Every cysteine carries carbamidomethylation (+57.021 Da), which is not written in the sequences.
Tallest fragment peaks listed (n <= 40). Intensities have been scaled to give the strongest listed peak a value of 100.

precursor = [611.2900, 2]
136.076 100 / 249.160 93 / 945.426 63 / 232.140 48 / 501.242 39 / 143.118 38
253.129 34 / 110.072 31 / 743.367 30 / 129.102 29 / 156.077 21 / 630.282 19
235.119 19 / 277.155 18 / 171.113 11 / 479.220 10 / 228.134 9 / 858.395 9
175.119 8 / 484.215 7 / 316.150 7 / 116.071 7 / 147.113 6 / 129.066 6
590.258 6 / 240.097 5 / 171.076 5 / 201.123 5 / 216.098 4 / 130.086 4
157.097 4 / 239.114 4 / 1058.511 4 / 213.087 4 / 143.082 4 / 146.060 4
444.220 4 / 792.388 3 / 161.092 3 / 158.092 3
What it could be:
- YISDIEGPDGR (high, 99%)
Chemical formula: C52H80N14O20
Mass error: -1.5 ppm
Intensity explained: 63%
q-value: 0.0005
Observed mass: 1220.565 Da
Peak annotations:
136.076  immonium Y
158.092  y_1-NH3
175.119  y_1
201.123  internal-IS
213.087  internal-PD
232.140  y_2
249.160  a_2
277.155  b_2
316.150  internal-ISD
444.220  y_4
484.215  y_5-NH3
501.242  y_5
630.282  y_6
743.367  y_7
858.395  y_8
945.426  y_9
1058.511  y_10

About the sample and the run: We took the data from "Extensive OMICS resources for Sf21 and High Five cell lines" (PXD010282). Species in the dataset: Spodoptera frugiperda and Trichoplusia ni. The sample: strain: Sf21; material: cells; extract: tryptic peptides, high pH reversed-phase prefractionated; method: MaxQuant Andromeda peak list, HCD FTMS. Digestion: trypsin. Fragment m/z values are singly charged equivalents where a charge could be assigned, and as recorded otherwise.